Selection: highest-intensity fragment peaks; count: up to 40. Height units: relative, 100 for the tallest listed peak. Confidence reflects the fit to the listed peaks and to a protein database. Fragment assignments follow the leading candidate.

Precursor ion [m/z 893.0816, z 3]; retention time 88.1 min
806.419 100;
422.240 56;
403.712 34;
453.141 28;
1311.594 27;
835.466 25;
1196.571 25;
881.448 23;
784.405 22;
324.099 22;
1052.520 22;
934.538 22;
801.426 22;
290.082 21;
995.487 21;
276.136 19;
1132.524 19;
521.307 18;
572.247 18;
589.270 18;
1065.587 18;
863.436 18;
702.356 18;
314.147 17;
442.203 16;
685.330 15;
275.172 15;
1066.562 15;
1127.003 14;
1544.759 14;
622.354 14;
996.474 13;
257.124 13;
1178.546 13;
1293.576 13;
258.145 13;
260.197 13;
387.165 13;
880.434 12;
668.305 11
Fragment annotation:
- y6-H2O, 806.419
- y3, 422.240
- y6-H2O 2+, 403.712
- int YC[+57.0215]E, 453.141
- y12, 1311.594
- y11, 1196.571
- y7, 881.448
- b7-NH3, 784.405
- int YC[+57.0215], 324.099
- y9, 1052.520
- b7, 801.426
- int C[+57.0215]E, 290.082
- y8, 995.487
- int QF, 276.136
- y4, 521.307
- b5-NH3, 572.247
- b5, 589.270
- y7-H2O, 863.436
- b6, 702.356
- b3, 314.147
- b4, 442.203
- b6-NH3, 685.330
- y2, 275.172
- y5, 622.354
- int QQ, 257.124
- y11-H2O, 1178.546
- y12-H2O, 1293.576
- y2-NH3, 258.145
Possible sequences: {"ANQQFLVYC[+57.0215]EIDGSGNGW[+15.9949]TVFQK": "75%"}
Precursor neutral mass: 2676.223 Da

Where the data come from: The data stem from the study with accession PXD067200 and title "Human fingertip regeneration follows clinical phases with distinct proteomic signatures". Taxonomy: Homo sapiens. Conditions of this sample: material: wound fluid; clinical group: fingertip amputation wound; treatment: silicone finger cap. Cleavage enzyme: trypsin. The instrument used was Q Exactive HF.